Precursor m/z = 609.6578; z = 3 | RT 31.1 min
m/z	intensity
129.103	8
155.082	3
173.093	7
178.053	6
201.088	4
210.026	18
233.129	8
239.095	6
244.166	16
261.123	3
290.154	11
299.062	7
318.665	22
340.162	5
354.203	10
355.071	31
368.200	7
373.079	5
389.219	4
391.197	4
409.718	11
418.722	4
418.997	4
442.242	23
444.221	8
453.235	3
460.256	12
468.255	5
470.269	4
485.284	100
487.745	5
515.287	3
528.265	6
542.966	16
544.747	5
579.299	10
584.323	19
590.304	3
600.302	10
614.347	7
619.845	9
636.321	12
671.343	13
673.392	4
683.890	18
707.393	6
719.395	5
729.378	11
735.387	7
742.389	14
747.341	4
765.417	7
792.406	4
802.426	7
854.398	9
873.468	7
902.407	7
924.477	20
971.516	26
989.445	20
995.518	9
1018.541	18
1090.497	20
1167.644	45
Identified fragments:
* 244.166 = y2+ +PK
* 515.287 = y5+ +AAE
* 614.347 = y6+ +V
* 729.378 = y7+ +D
* 971.516 = y10+ +GGK
* 1167.644 = y12+ +PV
* 584.323 = y12++
* 619.845 = y13++ +A
* 683.890 = y14++ +K
* 765.417 = y15++ +Y
* 542.966 = y16+++ +P
* 201.088 = b2+ +AE
* 792.406 = b16++
* 129.103 = y1-H2O+
* 173.093 = a2+
* 389.219 = int. PYK
* 460.256 = int. PYKA
Interpretation: AEPYKAPVGGKDVAAEPK (very high, 99%)
Calculated monoisotopic mass: 1825.9574 Da
Precursor mass error: -3.2 ppm
Source protein: Protein kinase domain-containing protein (CHLRE_09g393650v5, A0A2K3DDD0)
Organism: Chlamydomonas reinhardtii
Precursor neutral mass: 1825.952 Da
Order not shown by the fragments: A1-E2, P7-V8, G9-K11, A14-E16, P17-K18

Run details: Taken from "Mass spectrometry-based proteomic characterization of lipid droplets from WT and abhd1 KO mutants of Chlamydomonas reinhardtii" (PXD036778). Sample species: Chlamydomonas reinhardtii. The sample: material: isolated lipid droplets; treatment: nitrogen starvation; genotype: wild type. Enzymatic digestion was performed using trypsin. The mass spectrometer used for acquisition was Q Exactive HF.